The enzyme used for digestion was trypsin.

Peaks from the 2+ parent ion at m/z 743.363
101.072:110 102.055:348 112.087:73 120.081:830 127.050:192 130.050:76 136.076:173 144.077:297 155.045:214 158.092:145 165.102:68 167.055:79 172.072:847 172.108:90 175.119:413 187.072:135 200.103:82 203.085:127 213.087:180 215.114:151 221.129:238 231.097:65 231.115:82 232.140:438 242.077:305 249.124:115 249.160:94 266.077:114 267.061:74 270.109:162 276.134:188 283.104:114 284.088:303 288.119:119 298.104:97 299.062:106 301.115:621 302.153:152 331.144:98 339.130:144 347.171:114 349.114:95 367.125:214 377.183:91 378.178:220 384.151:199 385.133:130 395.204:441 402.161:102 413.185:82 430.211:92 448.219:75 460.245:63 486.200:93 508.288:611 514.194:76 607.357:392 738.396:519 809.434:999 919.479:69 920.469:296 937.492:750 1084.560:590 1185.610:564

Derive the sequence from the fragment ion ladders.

The neutral mass is 1484.711 Da for the 2+ precursor at m/z 743.363.

y ladder, starting at 19.018 for water plus a proton, read from the C-terminus:
y1 175.119: +156.101 = R
y2 232.140: +57.021 = G
y3 395.204: +163.064 = Y
y4 508.288: +113.084 = L/I
y5 607.357: +99.069 = V
y6 738.396: +131.039 = M
y7 809.434: +71.038 = A
y8 937.492: +128.058 = Q
y9 1084.560: +147.068 = F
y10 1185.610: +101.050 = T
Interval from the last y ion to the full peptide (MH+): 300.11 = a gap that fits H + Y, or N + W (order open)

Series: b; read from: N-terminus; start: a proton (1.007):
b2 172.072: +171.065 = a gap that fits G + N (order open)
b3 301.115: +129.043 = E
b4 402.161: +101.046 = T

These steps get as far as [171.065]ETFQAMVLYGR, leaving the gaps open. Leu and Ile weigh the same, so both are written L.

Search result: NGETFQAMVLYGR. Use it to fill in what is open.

171.065 = NG (calculated 171.064)
Total: 1484.708 Da calculated, 1484.711 Da from the precursor.

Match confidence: 0.99
Fragment assignments: 175.12 [y1+] | 232.14 [y2+] | 395.20 [y3+] | 508.29 [y4+] | 607.36 [y5+] | 738.40 [y6+] | 809.43 [y7+] | 937.49 [y8+] | 1084.56 [y9+] | 1185.61 [y10+] | 172.07 [b2+] | 301.12 [b3+] | 402.16 [b4+] | 158.09 [y1-NH3+] | 215.11 [y2-NH3+] | 378.18 [y3-NH3+] | 920.47 [y8-NH3+] | 155.05 [b2-NH3+] | 283.10 [b3-H2O+] | 284.09 [b3-NH3+] | 384.15 [b4-H2O+] | 385.13 [b4-NH3+] | 144.08 [a2+] | 172.11 [QA-CO internal] | 187.07 [GE internal] | 200.10 [QA internal] | 203.09 [AM internal] | 213.09 [ET-H2O internal] | 221.13 [TF-CO internal] | 231.10 [ET internal] | 231.12 [MV internal] | 249.12 [TF internal] | 270.11 [GET-H2O internal] | 276.13 [FQ internal] | 288.12 [GET internal] | 302.15 [AMV internal] | 331.14 [QAM internal] | 347.17 [FQA internal] | 377.18 [TFQ internal] | 430.21 [QAMV internal] | 448.22 [TFQA internal] | 101.07 [imm Q] | 102.06 [imm E] | 112.09 [imm R-NH3] | 120.08 [imm F] | 136.08 [imm Y]